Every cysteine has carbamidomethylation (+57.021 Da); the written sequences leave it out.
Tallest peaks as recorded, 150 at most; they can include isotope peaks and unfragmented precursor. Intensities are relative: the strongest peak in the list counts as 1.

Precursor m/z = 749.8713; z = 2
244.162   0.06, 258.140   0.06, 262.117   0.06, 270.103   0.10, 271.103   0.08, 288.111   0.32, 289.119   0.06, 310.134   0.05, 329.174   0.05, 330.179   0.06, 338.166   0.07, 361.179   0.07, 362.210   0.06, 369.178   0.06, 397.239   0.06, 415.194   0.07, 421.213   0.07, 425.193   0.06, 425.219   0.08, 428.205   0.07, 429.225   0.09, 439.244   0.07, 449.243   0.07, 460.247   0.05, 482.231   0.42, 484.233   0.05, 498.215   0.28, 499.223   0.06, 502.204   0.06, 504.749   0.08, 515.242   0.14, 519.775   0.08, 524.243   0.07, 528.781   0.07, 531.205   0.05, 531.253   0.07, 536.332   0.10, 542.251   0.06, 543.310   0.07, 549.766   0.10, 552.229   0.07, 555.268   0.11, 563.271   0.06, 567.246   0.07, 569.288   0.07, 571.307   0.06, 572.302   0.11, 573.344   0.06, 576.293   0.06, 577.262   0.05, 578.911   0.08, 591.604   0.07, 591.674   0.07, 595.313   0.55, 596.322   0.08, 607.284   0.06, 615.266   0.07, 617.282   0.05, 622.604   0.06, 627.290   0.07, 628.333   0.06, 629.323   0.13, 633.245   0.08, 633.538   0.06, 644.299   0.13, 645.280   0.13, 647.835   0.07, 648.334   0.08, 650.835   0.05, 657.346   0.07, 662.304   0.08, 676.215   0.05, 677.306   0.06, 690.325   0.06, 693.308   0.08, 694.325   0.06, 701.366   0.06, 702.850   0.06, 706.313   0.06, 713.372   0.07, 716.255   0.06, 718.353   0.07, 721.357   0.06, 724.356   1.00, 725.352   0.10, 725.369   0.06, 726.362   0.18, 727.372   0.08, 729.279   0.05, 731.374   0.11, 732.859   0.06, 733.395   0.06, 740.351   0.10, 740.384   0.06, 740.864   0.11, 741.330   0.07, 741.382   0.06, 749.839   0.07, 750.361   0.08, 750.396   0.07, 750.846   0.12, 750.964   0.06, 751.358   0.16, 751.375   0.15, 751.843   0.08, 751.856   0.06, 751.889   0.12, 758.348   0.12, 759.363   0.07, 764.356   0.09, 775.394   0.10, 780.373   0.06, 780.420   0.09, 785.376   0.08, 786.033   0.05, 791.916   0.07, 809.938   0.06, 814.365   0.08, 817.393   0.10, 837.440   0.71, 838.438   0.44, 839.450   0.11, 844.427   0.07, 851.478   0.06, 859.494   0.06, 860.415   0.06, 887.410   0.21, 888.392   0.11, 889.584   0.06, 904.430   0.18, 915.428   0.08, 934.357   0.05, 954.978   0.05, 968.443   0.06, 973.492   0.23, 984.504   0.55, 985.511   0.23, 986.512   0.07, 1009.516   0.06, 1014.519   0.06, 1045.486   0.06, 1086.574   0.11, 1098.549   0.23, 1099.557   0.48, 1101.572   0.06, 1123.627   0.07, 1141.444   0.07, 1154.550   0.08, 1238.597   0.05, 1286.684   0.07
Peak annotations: 262.12: NF internal, 270.10: b3-18, 288.11: b3, 482.23: y4, 498.22: b5-17, 515.24: b5, 595.31: y5, 596.32: y5 13C, 644.30: b6-18, 645.28: b6-17, 647.84: y11-18^2, 648.33: y11-17^2, 662.30: b6, 721.36: y12^2, 724.36: y6, 740.86: precursor-18^2, 775.39: b7, 837.44: y7, 838.44: y7 13C, 887.41: b8-17, 904.43: b8, 984.50: y8, 985.51: y8 13C, 986.51: y8 13C2, 1098.55: y9
Possible identities:
1) GETLNFLEIGYSR (confidence 0.99)
Mods: none
Chemical formula: C67H103N17O22
Theoretical neutral mass: 1497.7464 Da
Precursor error: -12.2 ppm
Explained intensity: 40%
Bonds covered: 8 of 12
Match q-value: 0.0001
Specificity: one end was not made by the enzyme

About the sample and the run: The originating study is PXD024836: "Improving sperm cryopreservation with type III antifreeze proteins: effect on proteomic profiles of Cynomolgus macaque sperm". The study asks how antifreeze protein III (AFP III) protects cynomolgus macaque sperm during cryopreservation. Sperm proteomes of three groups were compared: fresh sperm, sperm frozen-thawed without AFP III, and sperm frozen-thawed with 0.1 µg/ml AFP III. Sample details: organism: Macaca fascicularis; material: sperm. For digestion, trypsin was used. Instrument: timsTOF Pro.